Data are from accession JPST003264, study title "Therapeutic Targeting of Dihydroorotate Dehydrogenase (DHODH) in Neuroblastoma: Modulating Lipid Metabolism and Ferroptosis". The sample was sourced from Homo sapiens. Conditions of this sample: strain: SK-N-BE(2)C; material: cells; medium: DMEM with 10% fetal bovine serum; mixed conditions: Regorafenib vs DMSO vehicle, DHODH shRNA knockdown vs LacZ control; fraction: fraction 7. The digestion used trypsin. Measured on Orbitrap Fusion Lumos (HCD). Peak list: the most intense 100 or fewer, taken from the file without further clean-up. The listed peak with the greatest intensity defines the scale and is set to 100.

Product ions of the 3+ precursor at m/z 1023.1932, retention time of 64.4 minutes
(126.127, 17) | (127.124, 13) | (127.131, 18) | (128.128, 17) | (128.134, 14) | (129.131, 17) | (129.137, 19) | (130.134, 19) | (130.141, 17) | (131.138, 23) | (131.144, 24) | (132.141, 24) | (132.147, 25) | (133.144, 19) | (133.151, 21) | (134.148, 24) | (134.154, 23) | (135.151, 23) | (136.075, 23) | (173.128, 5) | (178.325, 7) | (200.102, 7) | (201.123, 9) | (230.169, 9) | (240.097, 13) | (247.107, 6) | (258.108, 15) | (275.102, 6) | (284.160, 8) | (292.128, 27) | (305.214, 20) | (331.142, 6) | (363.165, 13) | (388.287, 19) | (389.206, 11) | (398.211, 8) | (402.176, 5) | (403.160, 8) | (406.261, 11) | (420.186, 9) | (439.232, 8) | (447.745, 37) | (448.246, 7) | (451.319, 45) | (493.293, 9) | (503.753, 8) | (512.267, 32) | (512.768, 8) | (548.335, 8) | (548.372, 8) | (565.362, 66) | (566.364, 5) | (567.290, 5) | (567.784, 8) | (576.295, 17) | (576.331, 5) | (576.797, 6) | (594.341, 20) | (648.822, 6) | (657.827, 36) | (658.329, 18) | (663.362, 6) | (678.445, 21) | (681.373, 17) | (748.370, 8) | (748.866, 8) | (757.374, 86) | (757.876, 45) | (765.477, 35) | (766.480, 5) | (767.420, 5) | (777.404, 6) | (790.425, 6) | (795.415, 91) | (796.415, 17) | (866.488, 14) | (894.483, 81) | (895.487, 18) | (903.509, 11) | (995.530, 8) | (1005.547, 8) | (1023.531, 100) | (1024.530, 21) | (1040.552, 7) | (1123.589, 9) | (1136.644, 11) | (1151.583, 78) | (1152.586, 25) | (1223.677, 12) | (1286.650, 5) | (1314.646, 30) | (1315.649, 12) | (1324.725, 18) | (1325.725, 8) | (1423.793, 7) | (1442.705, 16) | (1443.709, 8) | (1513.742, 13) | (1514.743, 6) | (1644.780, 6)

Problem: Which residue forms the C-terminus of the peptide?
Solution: Residue: lysine (K).

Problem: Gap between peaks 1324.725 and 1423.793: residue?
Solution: The gap equals 99.068 and corresponds to valine (V), which has a residue mass of 99.068.

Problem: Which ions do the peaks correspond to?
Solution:
| m/z | ion |
|---|---|
| 451.319 | y1 |
| 565.362 | y2 |
| 678.445 | y3 |
| 765.477 | y4 |
| 1136.644 | y7 |
| 1223.677 | y8 |
| 1324.725 | y9 |
| 1423.793 | y10 |
| 406.261 | b1 |
| 493.293 | b2 |
| 594.341 | b3 |
| 681.373 | b4 |
| 795.415 | b5 |
| 894.483 | b6 |
| 1151.583 | b8 |
| 1314.646 | b9 |
| 1442.705 | b10 |
| 1513.742 | b11 |
| 1644.780 | b12 |
| 548.335 | y2-NH3 |
| 1005.547 | y6-H2O |
| 576.331 | b3-H2O |
| 663.362 | b4-H2O |
| 777.404 | b5-H2O |
| 767.420 | a5 |
| 866.488 | a6 |
| 1123.589 | a8 |
| 1286.650 | a9 |
| 173.128 | internal VT-CO |
| 200.102 | internal QA |
| 201.123 | internal VT |
| 240.097 | internal EQ-H2O |
| 258.108 | internal EQ |
| 292.128 | internal QY |
| 331.142 | internal QAM |
| 363.165 | internal YQA |
| 420.186 | internal QYQ |
| 136.075 | imm Y |
| 305.214 | whole tag |
| 126.127 | tag reporter |
| 127.124 | tag reporter |
| 127.131 | tag reporter |
| 128.128 | tag reporter |
| 128.134 | tag reporter |
| 129.131 | tag reporter |
| 129.137 | tag reporter |
| 130.134 | tag reporter |
| 130.141 | tag reporter |
| 131.138 | tag reporter |
| 131.144 | tag reporter |
| 132.141 | tag reporter |
| 132.147 | tag reporter |
| 133.144 | tag reporter |
| 133.151 | tag reporter |
| 134.148 | tag reporter |
| 134.154 | tag reporter |
| 135.151 | tag reporter |
| 566.364 | y2 M+1 |
| 766.480 | y4 M+1 |
| 796.415 | b5 M+1 |
| 895.487 | b6 M+1 |
| 1152.586 | b8 M+1 |
| 1315.649 | b9 M+1 |
| 1325.725 | y9 M+1 |
| 1443.709 | b10 M+1 |
| 1514.743 | b11 M+1 |

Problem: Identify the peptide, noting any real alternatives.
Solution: [TMTpro]-TSTSNVEQYQAMVTSLEESLNK[TMTpro] - very strong

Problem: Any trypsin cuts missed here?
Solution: Zero.

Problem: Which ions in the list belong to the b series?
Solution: b1, b2, b3, b4, b5, b6, b8, b9, b10, b11 and b12.

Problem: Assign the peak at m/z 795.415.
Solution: m/z 795.415: b5, the first 5 residues (TSTSN), charge 1+.

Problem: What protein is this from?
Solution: Nucleoprotein TPR (TPR, P12270), residues 957 to 978.